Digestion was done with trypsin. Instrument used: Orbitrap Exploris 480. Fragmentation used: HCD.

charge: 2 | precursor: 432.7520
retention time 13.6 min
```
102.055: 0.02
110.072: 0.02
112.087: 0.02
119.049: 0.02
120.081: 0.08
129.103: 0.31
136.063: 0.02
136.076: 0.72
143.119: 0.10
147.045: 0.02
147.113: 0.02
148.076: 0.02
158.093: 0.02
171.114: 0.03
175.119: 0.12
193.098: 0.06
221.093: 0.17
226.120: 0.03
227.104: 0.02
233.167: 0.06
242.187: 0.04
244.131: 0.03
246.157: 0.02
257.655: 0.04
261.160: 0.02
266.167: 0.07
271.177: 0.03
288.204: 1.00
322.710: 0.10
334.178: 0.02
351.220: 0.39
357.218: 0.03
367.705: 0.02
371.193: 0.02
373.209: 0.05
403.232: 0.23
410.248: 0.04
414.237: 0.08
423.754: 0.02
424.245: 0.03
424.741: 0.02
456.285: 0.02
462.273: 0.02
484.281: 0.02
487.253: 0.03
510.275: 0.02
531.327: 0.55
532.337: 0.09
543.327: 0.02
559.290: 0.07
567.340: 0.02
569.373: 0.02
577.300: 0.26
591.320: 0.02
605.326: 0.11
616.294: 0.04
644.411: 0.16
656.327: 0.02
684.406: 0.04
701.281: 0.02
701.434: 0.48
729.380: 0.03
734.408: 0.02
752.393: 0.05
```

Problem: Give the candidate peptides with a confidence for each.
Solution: YGIKDLR
Chance of being right: 0.99
Alternative assignments: none

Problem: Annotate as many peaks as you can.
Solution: y2 (288.204); imm Y (136.076); y4 (531.327); y6 (701.434); y6²⁺ (351.220); b5 (577.300); y3 (403.232); b2 (221.093); y5 (644.411); y1 (175.119); y5²⁺ (322.710); internal GI-CO (143.119); internal GIKD (414.237); y4²⁺ (266.167); b5-H2O (559.290); a2 (193.098); y6-NH3 (684.406); y4-NH3²⁺ (257.655); internal GI (171.114); internal KD (244.131); y2-NH3 (271.177); b3 (334.178); y1-NH3 (158.093); b4 (462.273); imm R-NH3 (112.087)
Probably co-isolated: IKDVIIENPEK (3+, m/z 433.25): y1 (147.113); b2 (242.187); b3 (357.218); y3 (373.209); b4 (456.285); y4 (487.253); y5 (616.294); y6 (729.380)